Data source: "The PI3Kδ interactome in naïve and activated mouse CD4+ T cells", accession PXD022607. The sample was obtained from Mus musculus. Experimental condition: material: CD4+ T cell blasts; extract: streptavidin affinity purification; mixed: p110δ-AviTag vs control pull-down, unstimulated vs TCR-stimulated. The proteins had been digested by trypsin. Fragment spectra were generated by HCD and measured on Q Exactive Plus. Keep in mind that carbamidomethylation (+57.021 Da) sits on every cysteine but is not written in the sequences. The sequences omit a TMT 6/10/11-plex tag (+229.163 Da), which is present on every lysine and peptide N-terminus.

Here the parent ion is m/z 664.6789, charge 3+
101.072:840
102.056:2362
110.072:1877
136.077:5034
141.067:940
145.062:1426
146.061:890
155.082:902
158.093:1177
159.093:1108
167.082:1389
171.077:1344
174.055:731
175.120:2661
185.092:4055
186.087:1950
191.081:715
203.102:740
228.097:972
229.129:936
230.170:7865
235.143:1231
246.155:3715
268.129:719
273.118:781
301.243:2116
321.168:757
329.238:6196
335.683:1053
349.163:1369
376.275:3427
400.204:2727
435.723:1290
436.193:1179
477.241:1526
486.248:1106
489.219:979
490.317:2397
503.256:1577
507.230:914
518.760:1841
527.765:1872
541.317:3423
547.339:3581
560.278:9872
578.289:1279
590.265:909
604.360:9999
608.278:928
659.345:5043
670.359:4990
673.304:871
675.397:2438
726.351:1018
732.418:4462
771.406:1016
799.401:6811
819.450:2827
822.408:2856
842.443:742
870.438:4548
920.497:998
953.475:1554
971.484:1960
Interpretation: VPDEEATTTSGAGGNK
Estimated probability: 0.99
Elemental formula: C77[13C]8H140N20[15N]2O32 | Mass error: -3.2 ppm | Bonds covered: 14 of 15 | Protein: Leukosialin (Spn, P15702) | Residues: 303-318 | Species: Mus musculus | Neutral mass: 1991.015 Da | Residues the ladder does not order: P2-D3
Fragment matches: 376.275 [y1], 490.317 [y2], 547.339 [y3], 604.360 [y4], 675.397 [y5], 732.418 [y6], 819.450 [y7], 920.497 [y8], 329.238 [b1], 541.317 [b3], 670.359 [b4], 799.401 [b5], 870.438 [b6], 971.484 [b7], 953.475 [b7-H2O], 301.243 [a1], 771.406 [a5], 842.443 [a6], 145.062 [internal SG], 185.092 [internal TT-H2O], 186.087 [internal GAG], 203.102 [internal TT], 273.118 [internal SGAG], 102.056 [E immonium], 230.170 [tag ion]